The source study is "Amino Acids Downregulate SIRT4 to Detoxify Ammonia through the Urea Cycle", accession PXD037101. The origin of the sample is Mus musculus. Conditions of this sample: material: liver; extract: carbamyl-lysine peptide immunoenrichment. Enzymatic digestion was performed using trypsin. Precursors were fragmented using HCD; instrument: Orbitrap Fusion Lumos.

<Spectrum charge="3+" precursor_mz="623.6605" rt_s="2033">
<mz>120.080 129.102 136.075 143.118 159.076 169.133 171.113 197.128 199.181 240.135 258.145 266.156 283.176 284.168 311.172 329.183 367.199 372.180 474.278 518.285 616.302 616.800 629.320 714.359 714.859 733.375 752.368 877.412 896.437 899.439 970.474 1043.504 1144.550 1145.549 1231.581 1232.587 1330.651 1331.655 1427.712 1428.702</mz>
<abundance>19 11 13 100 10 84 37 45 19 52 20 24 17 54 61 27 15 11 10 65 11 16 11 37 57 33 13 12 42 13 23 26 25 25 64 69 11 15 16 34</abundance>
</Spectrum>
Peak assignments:
* 284.168 = y2
* 518.285 = y4
* 733.375 = y6
* 896.437 = y7
* 1043.504 = y8
* 1144.550 = y9
* 1231.581 = y10
* 616.302 = y10 2+
* 1330.651 = y11
* 1427.712 = y12
* 714.359 = y12 2+
* 171.113 = b2
* 258.145 = b3
* 329.183 = b4
* 129.102 = y1-H2O
* 629.320 = y5-NH3
* 240.135 = b3-H2O
* 311.172 = b4-H2O
* 143.118 = a2
* 159.076 = internal-SA
* 169.133 = internal-PV-CO
* 197.128 = internal-PV
* 372.180 = internal-PHH
* 120.080 = F immonium
* 136.075 = Y immonium
* 616.800 = y10 2+ iso1
* 714.859 = y12 2+ iso1
* 1145.549 = y9 iso1
* 1232.587 = y10 iso1
* 1331.655 = y11 iso1
Best hit: GLSAIPVSTFYSQPHHK (0.99)
Elemental formula: C86H129N23O24
Precursor error: +0.8 ppm
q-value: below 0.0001
Protein match: Kynurenine--oxoglutarate transaminase 1 (Kyat1, Q8BTY1)